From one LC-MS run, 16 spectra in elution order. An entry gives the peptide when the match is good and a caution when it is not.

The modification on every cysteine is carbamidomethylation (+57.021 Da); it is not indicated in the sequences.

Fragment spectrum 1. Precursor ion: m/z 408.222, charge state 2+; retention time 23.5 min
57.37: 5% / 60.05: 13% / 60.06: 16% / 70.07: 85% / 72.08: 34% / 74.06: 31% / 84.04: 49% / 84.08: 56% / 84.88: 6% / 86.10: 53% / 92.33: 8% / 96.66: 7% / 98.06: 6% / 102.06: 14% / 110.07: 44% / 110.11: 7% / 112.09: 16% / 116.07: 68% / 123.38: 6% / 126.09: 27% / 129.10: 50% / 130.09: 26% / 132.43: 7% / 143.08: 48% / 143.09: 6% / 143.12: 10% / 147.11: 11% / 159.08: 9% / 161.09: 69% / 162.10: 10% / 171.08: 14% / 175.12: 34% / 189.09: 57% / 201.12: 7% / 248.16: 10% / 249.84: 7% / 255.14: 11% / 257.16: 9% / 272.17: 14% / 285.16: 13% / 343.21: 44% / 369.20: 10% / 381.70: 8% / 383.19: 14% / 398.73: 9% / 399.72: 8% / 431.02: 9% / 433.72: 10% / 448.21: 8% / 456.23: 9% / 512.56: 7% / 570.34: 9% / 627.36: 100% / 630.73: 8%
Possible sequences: not identified

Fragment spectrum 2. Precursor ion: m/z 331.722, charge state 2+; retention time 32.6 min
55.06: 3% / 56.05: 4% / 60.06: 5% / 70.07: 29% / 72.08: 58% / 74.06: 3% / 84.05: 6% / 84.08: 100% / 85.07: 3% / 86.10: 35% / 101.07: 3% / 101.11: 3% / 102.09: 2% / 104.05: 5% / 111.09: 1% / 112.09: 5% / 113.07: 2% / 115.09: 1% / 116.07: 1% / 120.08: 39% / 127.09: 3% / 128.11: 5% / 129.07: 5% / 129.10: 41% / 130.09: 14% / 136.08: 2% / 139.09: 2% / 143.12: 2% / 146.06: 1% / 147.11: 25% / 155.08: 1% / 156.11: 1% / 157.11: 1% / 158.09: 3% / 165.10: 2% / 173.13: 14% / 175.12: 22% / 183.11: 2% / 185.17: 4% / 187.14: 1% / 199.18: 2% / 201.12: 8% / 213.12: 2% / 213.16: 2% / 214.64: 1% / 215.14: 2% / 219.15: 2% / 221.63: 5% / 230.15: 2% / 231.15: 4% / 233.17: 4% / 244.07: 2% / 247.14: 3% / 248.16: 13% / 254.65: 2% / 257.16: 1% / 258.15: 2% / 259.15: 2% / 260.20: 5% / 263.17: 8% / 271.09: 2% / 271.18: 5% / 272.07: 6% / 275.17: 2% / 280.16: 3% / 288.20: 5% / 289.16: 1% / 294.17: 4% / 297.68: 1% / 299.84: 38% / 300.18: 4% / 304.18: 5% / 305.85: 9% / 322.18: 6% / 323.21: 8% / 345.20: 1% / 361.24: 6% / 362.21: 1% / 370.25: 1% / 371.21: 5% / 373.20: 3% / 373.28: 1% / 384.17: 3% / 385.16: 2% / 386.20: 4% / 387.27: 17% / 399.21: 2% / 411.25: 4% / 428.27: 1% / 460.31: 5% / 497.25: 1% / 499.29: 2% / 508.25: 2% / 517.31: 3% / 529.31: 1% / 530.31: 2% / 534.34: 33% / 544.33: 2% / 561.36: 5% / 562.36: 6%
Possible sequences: none found

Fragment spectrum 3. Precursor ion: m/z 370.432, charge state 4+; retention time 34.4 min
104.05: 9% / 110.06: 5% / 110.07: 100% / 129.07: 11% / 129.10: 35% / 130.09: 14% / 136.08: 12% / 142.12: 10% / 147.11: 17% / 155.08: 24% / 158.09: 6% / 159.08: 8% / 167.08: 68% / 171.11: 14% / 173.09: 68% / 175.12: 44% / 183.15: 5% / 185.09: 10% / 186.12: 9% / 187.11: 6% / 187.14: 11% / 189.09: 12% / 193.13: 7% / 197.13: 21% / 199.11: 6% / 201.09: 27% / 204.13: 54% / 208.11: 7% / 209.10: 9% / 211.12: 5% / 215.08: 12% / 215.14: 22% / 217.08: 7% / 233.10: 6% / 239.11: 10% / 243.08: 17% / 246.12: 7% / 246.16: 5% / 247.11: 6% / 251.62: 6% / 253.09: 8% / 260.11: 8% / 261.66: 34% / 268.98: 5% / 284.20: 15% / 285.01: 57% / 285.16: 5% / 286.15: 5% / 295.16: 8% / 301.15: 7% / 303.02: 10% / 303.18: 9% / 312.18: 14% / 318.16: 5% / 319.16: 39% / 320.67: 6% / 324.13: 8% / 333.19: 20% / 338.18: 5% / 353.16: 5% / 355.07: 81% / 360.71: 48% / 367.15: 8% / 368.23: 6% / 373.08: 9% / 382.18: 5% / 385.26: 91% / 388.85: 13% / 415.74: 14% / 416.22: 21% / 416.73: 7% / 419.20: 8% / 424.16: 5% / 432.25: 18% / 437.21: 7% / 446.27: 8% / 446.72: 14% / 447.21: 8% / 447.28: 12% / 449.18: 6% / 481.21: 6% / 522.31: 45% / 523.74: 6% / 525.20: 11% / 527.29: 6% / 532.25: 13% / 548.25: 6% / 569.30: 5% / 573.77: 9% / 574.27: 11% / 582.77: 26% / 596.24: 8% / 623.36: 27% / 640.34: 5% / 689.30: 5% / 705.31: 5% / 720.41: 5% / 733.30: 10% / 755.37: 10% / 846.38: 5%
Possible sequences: none found

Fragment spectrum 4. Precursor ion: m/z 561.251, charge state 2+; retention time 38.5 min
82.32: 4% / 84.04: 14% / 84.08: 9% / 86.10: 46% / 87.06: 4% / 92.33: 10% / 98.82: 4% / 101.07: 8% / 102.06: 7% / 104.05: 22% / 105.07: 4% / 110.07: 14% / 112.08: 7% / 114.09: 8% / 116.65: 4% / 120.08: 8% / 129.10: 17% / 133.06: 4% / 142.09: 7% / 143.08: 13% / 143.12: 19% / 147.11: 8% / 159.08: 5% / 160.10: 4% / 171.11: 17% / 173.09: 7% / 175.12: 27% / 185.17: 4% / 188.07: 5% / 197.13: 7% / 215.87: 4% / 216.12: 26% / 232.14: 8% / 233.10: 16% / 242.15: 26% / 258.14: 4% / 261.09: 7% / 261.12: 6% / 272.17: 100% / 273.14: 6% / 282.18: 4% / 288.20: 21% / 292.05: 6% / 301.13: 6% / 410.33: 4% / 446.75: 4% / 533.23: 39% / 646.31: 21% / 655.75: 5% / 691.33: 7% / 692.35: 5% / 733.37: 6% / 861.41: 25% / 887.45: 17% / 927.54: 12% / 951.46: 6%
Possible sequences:
1. MEGGTENDLR (weak)
Assigned peaks:
  84.04 E-H2O immonium
  86.10 L/I immonium
  87.06 N immonium
  102.06 E immonium
  104.05 M immonium
  175.12 y1
  233.10 a2
  261.09 b2
  288.20 y2
  646.31 y5
  861.41 y8

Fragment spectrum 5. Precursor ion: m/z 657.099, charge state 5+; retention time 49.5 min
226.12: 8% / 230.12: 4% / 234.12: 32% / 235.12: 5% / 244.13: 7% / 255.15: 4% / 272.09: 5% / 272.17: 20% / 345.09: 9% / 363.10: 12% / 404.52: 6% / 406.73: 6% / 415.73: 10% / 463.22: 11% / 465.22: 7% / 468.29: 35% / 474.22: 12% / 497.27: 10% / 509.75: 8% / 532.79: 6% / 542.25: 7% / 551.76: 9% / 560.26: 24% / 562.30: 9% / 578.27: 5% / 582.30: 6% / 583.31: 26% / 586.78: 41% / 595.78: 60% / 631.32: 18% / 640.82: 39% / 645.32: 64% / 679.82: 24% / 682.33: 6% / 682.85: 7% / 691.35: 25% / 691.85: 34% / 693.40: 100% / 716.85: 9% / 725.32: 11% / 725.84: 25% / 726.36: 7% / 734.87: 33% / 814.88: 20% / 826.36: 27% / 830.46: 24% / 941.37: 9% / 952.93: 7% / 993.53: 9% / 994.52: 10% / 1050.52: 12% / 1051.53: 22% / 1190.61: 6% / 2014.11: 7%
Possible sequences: unknown

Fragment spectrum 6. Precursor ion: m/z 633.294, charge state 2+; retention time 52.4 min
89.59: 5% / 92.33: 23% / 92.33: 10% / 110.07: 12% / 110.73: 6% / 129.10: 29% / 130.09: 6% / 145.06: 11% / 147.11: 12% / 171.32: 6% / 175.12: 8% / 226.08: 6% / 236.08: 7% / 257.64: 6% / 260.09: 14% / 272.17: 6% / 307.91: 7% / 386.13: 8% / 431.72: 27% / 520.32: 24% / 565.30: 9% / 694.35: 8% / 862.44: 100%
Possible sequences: not identified

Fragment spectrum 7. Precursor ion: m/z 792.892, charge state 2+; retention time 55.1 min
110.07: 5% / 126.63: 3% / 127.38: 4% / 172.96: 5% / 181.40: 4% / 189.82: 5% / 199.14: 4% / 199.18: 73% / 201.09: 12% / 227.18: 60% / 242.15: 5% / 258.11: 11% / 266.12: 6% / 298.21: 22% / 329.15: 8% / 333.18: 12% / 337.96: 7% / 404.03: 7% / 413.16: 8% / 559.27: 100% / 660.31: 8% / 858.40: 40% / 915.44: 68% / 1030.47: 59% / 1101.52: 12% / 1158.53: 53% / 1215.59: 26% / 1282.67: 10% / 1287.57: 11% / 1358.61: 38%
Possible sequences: none found

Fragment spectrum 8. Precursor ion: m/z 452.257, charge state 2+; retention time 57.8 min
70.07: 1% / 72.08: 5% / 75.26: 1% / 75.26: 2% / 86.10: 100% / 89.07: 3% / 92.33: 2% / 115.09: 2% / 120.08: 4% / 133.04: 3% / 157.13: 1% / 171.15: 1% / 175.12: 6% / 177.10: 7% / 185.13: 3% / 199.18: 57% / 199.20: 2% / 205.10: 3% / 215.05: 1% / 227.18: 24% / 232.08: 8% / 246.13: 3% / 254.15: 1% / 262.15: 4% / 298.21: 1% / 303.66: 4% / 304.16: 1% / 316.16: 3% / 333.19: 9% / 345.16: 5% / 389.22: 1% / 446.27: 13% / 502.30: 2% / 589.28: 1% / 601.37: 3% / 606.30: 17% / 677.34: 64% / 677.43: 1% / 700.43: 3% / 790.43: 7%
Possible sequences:
1. LLACIASR (strong)
Assigned peaks:
  86.10 L/I immonium
  133.04 C(cam) immonium
  157.13 int(LA-CO)
  175.12 y1
  185.13 int(LA)
  199.18 a2
  227.18 b2
  232.08 int(AC)
  262.15 y2
  298.21 b3
  303.66 y5++
  316.16 y3-NH3
  333.19 y3
  345.16 int(LAC)
  446.27 y4
  589.28 y5-NH3
  606.30 y5
  677.34 y6
  790.43 y7

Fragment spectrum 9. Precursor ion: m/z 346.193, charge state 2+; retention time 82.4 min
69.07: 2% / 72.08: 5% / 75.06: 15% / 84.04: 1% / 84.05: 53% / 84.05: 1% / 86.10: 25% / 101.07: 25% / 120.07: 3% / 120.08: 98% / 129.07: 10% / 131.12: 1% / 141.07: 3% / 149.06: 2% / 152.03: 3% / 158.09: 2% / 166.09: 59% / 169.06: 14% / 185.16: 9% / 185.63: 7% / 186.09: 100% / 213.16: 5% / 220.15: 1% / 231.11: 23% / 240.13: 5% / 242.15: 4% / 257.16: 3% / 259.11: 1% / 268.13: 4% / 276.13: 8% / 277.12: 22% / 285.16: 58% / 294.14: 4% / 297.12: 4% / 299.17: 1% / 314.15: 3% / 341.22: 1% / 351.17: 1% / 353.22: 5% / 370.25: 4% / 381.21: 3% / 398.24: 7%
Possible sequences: no confident match

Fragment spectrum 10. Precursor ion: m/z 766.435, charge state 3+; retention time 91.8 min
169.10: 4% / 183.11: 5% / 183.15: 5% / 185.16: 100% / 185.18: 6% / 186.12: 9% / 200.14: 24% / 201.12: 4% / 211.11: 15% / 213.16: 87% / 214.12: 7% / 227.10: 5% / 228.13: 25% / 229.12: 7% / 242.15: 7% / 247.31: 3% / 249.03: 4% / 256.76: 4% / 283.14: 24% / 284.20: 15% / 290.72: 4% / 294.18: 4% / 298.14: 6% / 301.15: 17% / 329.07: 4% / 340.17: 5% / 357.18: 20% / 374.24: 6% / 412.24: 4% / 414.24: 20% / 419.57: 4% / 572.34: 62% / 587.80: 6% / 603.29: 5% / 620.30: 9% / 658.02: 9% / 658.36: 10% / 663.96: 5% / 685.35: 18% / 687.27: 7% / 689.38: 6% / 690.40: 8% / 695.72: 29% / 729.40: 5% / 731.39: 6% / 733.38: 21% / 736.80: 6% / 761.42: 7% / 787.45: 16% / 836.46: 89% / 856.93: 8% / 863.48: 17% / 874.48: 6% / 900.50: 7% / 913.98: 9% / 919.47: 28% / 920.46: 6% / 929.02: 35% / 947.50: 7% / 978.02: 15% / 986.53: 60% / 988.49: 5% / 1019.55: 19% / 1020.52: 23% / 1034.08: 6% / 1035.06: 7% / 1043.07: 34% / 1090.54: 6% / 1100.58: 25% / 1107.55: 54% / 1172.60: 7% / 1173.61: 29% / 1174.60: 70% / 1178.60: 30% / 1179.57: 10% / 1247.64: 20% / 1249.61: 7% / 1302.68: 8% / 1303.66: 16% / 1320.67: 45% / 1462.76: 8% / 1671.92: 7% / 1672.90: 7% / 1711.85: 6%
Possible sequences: unidentified

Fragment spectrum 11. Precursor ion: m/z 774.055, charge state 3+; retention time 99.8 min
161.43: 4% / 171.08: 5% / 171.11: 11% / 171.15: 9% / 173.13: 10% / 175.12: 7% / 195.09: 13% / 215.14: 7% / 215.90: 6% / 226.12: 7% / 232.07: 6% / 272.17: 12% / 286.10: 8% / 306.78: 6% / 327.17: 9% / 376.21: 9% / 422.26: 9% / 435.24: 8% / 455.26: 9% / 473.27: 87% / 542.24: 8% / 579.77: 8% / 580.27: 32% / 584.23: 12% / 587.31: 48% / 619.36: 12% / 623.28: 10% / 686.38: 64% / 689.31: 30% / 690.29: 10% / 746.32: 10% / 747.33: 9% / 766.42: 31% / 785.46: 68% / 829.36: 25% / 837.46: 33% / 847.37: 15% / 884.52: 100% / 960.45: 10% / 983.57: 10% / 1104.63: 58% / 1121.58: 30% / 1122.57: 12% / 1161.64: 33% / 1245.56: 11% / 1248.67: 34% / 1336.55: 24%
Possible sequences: no confident match
Some peaks fit a peptide that may have been co-isolated: GHFEAFGTLTDCVVVVNPQTK (3+, m/z 773.72): b2 195.09, y4 473.27, b5 542.24, y5 587.31, y6 686.38, b6 689.31, y7 785.46, b8 847.37, y8 884.52

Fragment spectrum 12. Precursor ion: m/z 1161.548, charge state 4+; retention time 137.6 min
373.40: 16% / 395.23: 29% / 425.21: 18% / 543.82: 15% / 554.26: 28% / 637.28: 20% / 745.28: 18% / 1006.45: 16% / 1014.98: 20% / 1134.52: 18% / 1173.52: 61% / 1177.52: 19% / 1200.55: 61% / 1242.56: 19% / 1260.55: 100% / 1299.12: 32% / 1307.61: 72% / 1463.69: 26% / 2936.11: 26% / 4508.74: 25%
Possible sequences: no reliable match

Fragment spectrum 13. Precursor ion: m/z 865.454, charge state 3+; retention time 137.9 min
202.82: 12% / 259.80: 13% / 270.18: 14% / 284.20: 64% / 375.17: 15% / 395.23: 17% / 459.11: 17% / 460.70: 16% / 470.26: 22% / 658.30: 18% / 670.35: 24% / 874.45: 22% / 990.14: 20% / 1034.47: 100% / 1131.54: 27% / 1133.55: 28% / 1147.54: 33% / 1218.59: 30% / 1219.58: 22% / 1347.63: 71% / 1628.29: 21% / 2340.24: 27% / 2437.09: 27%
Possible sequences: unidentified

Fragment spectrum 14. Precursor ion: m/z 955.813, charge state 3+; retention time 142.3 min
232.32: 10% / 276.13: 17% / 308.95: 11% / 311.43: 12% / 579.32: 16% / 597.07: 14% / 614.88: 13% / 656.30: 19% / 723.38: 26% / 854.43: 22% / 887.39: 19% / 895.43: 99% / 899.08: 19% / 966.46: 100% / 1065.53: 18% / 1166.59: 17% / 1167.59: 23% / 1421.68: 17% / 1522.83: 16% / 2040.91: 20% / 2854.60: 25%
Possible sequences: no peptide assigned

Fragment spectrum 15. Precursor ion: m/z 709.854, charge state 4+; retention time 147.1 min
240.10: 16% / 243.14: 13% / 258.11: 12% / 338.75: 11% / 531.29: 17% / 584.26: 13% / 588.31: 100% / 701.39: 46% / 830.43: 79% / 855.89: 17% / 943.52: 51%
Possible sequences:
1. ITSLAYEIHDGMFRKDEELTPSQR (weak)
Assigned peaks:
  243.14 int(EI)
  588.31 y5
  701.39 y6
  830.43 y7

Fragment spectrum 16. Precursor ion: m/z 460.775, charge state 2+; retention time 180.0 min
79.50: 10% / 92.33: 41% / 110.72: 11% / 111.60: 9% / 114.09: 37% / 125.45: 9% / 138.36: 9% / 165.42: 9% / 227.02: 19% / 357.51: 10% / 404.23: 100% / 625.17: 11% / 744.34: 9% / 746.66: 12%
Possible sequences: unidentified

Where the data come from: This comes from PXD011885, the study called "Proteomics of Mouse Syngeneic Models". Material from Mus musculus was analysed. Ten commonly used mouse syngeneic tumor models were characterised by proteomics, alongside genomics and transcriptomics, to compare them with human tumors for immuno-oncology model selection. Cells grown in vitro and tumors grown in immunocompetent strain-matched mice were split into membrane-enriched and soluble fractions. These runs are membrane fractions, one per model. Conditions of this sample: strain: LLCsr; tumor type: lung cancer; extract: membrane-enriched fraction. Cleaved with trypsin. Measured on Q Exactive (HCD).